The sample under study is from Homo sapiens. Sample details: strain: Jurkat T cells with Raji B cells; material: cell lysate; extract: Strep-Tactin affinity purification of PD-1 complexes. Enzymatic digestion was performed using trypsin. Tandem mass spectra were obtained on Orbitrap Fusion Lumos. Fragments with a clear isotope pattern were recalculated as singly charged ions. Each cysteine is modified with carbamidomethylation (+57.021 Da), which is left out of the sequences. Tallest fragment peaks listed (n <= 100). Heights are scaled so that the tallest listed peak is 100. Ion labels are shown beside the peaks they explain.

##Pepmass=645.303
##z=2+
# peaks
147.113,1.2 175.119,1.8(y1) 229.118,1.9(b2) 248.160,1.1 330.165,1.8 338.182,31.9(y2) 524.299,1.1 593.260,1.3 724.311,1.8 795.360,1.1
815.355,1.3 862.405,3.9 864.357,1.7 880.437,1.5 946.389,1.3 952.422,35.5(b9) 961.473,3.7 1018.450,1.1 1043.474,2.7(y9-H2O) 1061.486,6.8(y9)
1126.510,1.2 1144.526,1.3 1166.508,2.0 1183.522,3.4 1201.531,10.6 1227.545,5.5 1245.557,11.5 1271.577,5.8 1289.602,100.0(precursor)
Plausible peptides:
* VEVGTEVTDYR, carrying a sodium ion in place of a proton (+21.982 Da) at an undetermined site: 0.25
Neutral mass: 1288.591 Da